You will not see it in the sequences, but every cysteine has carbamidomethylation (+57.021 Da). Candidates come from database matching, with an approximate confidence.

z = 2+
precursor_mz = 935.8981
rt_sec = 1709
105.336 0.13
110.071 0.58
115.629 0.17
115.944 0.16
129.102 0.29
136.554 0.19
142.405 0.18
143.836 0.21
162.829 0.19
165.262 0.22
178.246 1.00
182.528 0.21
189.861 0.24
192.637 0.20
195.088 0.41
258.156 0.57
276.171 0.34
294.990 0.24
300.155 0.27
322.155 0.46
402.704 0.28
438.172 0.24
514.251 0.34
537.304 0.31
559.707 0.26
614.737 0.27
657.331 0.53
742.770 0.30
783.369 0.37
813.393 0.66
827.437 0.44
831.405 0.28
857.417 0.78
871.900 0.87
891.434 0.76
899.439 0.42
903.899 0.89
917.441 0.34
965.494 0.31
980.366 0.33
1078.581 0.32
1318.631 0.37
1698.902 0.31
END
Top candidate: HGENTM[Oxidation]MYGIGVGADM[Oxidation]R (confidence 0.55); HGENTMM[Oxidation]YGIGVGADM[Oxidation]R (confidence 0.35)
Measured neutral mass: 1869.782 Da
Peak labels under the best match:
  110.071 imm H
  195.088 b2
  258.156 y2-64
  322.155 y2
  438.172 b4
  657.331 y7-64
  827.437 y9-64
  891.434 y9
  903.899 precursor-64(2+)
  980.366 b8

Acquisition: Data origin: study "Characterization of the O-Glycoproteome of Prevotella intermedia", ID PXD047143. The sample was obtained from Prevotella intermedia ATCC 25611 = DSM 20706. Experimental condition: strain: ATCC 25611. Digest: trypsin. Instrument of acquisition: Orbitrap Fusion Lumos.